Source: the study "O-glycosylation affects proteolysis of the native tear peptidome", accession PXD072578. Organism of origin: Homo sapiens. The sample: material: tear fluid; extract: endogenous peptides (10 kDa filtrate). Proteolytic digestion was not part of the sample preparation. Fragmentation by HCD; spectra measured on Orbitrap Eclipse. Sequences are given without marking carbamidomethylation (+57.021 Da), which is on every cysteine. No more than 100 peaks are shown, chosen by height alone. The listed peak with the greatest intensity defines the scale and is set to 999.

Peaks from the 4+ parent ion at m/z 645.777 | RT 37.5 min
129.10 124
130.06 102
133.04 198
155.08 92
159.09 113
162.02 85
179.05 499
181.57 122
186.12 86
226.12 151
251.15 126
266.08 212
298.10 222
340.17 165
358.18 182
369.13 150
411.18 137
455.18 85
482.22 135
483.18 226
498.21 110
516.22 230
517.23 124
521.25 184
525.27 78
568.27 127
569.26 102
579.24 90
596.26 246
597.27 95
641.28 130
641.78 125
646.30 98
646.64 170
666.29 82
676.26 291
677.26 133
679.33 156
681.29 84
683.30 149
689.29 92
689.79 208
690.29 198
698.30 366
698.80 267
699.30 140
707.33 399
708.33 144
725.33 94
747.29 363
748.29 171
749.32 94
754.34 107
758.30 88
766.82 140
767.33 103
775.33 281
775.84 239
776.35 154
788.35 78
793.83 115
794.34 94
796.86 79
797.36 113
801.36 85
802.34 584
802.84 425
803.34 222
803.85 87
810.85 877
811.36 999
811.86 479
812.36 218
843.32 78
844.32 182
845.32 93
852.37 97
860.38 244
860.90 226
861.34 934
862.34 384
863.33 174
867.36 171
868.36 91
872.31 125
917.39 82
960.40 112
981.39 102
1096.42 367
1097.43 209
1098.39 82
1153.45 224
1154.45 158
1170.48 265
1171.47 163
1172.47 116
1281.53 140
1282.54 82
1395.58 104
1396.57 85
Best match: CHAGGRERTCNPVYEKYCADH, 0.90
Molecular formula: C105H158N36O35S3
Theoretical neutral mass: 2579.0852 Da
Cleavages seen: 5 of 20
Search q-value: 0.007
Protein match: Neurogenic locus notch homolog protein 3 (NOTCH3, Q9UM47)
Protein's organism: Homo sapiens
Observed mass: 2579.079 Da
Fragment ions: 133.04: a1, 298.10: b2, 369.13: b3, 483.18: b5, 641.28: y10²⁺, 641.78: y10²⁺ isotope, 689.29: y11-H2O²⁺, 689.79: b12-H2O²⁺, 690.29: b12-H2O²⁺ isotope, 698.30: y11²⁺, 698.80: y11²⁺ isotope, 1281.53: y10, 1282.54: y10 isotope, 1395.58: y11